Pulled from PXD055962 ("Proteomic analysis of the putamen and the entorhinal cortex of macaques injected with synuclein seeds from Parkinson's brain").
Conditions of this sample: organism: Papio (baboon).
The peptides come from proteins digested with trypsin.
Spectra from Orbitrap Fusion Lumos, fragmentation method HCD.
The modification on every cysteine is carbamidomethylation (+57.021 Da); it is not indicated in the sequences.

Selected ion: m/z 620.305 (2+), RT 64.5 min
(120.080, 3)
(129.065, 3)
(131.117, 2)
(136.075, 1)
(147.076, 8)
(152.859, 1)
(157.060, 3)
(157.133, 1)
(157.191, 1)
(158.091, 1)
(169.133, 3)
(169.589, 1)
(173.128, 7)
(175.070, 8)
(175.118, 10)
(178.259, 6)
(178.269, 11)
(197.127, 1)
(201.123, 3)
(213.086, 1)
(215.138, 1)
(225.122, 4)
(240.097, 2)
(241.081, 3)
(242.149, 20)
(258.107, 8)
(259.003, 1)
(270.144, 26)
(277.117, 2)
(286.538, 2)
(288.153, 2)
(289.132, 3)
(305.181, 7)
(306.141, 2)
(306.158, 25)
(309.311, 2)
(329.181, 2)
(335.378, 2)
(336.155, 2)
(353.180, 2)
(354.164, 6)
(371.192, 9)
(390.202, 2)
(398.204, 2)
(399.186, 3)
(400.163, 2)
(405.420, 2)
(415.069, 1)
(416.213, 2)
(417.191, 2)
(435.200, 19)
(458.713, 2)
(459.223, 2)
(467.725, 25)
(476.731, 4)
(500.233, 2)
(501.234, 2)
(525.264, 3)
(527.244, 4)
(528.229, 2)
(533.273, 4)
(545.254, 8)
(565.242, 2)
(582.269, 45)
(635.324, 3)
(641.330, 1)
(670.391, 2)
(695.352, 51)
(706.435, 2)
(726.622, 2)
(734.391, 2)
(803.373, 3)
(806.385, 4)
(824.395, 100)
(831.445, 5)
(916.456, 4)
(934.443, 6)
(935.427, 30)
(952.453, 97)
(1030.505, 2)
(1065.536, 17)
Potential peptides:
1) SSIQELFEMR 0.99
Modifications: none
Calculated mass: 1238.5965 Da
Backbone bonds with an ion: 8 of 9
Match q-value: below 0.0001
Stretches of unproven order: none
Annotated peaks: {"Imm-F": 120.080, "a2": 147.076, "b2-H2O": 157.060, "y1-NH3": 158.091, "internal SI-CO": 173.128, "b2": 175.070, "y1": 175.118, "internal SI": 201.123, "internal QE-H2O": 240.097, "internal IQ": 242.149, "internal QE": 258.107, "b3-H2O": 270.144, "internal FE": 277.117, "b3": 288.153, "y2-NH3": 289.132, "y2": 306.158, "internal SIQ": 329.181, "internal IQE-H2O": 353.180, "internal IQE": 371.192, "internal ELF": 390.202, "b4-H2O": 398.204, "b4-NH3": 399.186, "b4": 416.213, "y3-H2O": 417.191, "y3": 435.200, "y7-H2O(2+)": 467.725, "y7(2+)": 476.731, "b5-H2O": 527.244, "b5-NH3": 528.229, "y8(2+)": 533.273, "b5": 545.254, "y4-NH3": 565.242, "y4": 582.269, "y5": 695.352, "y6-H2O": 806.385, "y6": 824.395, "b8": 934.443, "y7-NH3": 935.427, "y7": 952.453, "y8": 1065.536}